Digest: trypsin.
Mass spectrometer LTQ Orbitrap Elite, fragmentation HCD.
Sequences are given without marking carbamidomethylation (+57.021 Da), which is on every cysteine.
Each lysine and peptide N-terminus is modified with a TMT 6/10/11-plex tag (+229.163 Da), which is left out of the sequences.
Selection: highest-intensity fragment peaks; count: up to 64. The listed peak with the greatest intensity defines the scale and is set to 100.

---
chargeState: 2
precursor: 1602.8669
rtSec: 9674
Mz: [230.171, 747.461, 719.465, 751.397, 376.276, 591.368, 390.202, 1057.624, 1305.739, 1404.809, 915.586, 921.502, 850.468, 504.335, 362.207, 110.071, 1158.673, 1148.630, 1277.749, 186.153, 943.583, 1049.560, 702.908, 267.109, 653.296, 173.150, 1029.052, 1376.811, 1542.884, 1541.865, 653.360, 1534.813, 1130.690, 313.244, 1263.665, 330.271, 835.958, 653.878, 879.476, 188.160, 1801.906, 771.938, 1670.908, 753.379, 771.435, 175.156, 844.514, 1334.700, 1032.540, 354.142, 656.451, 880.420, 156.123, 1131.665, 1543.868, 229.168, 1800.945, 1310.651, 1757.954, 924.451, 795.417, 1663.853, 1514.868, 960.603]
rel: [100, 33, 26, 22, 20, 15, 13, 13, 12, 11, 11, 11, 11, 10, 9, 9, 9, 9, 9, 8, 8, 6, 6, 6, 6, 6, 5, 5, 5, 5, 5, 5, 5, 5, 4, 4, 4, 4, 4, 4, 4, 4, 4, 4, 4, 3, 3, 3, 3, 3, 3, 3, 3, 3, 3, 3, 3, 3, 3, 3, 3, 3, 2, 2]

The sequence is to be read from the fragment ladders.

The precursor ion at m/z 1602.8669 carries charge 2+, so its neutral mass is 3203.719 Da.

With water plus a proton (19.018) as the starting point, the y ladder from the C-terminus reads:
y1 376.276: +357.258 = K(+229.16)
y2 504.335: +128.059 = Q
y3 591.368: +87.033 = S
y4 751.397: +160.029 = C(+57.02)
y5 850.468: +99.071 = V
y6 921.502: +71.034 = A
y7 1049.560: +128.058 = Q
y8 1148.630: +99.070 = V
y9 1263.665: +115.035 = D
y10 1334.700: +71.035 = A
y12 1534.813: +200.113 = a gap that may be L/I + S, or T + V (this step gives no order)
y13 1663.853: +129.040 = E
Gap between the last y ion and the whole peptide (MH+): 1540.87 = a gap (residues unknown)

Beginning at a proton (1.007), read the b ions from the N-terminus:
b1 390.202: +389.195 = C(+57.02) with the terminal +229.16
b2 747.461: +357.259 = K(+229.16)
b3 844.514: +97.053 = P
b4 943.583: +99.069 = V
b5 1057.624: +114.041 = N
b6 1158.673: +101.049 = T
b7 1305.739: +147.066 = F
b8 1404.809: +99.070 = V
b9 1541.865: +137.056 = H
b10 1670.908: +129.043 = E
b11 1757.954: +87.046 = S

The complement of y 1334.700 lies 113.08 from b 1757.954: L/I

The assignment is CKPVNTFVHESLADVQAVCSQK, and calculation gives its mass as 3203.704 Da. The ladders do not distinguish L from I.

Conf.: near certain, 99%
Identified fragments: {"imm(H)": 110.07, "tag ion": 230.17, "internal HE": 267.11, "internal HES": 354.14, "a1+": 362.21, "y1+": 376.28, "b1+": 390.20, "y2+": 504.34, "y3+": 591.37, "a2+": 719.47, "b2+": 747.46, "y4+": 751.40, "b3+": 844.51, "y5+": 850.47, "b11++": 879.48, "a4+": 915.59, "y6+": 921.50, "b4+": 943.58, "b14++": 1029.05, "y7-NH3+": 1032.54, "y7+": 1049.56, "b5+": 1057.62, "y8+": 1148.63, "b6+": 1158.67, "y9+": 1263.67, "a7+": 1277.75, "b7+": 1305.74, "y10+": 1334.70, "a8+": 1376.81, "b8+": 1404.81, "y12+": 1534.81, "b9+": 1541.87, "y13+": 1663.85, "b10+": 1670.91, "b11+": 1757.95}